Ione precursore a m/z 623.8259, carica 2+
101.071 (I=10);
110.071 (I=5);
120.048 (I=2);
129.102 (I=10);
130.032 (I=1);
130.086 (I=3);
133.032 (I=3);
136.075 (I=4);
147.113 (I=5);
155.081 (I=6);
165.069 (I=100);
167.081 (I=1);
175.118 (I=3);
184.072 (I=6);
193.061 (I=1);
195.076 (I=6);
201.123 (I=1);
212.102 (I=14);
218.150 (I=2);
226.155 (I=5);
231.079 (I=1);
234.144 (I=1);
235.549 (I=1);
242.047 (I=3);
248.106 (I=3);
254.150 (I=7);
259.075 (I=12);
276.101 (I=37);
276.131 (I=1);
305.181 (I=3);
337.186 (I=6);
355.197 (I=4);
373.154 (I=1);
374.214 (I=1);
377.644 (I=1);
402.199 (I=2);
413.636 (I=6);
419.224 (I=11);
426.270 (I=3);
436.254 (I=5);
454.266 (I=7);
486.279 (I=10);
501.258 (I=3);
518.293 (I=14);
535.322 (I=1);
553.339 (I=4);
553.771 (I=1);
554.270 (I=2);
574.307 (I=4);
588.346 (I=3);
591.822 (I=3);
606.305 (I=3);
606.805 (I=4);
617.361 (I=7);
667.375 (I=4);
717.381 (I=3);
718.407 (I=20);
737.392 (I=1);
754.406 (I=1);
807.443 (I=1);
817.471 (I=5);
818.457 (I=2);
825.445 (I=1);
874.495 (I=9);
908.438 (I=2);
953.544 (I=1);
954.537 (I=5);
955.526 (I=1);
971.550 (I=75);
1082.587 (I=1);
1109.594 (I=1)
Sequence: M[+15.9949]QPGVTVVNSAK
Confidence: almost certain
Molecular formula: C52H91N15O18S | Error: -1.2 ppm | Intensity explained: 57% | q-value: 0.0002 | From protein: Large ribosomal subunit protein uL6 (AaeL_AAEL007699, Q171B4) | Species: Aedes aegypti | Observed mass: 1245.637 Da
Ions assigned: imm Q = 101.071, a1 = 120.048, y1-H2O = 129.102, y1-NH3 = 130.086, y1 = 147.113, int(PG) = 155.081, y2-NH3 = 201.123, b2-CH4SO = 212.102, y2 = 218.150, a2 = 248.106, int(PGV) = 254.150, b2-NH3 = 259.075, b2 = 276.101, y3 = 305.181, int(PGVT) = 355.197, b3 = 373.154, y4-NH3 = 402.199, y4 = 419.224, int(PGVTV) = 454.266, y10^2+ = 486.279, y5 = 518.293, prec-CH4SO^2+ = 591.822, y6 = 617.361, y7 = 718.407, y8 = 817.471, y9 = 874.495, y10-H2O = 953.544, y10 = 971.550, y11-NH3 = 1082.587

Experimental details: The sample is from Aedes aegypti aegypti. The sample: material: eggshell from mature ovarian follicles; extract: 6 M guanidine hydrochloride extraction, gel band; time: 4 days after blood meal. The protease used was trypsin. Spectra from Q Exactive Plus.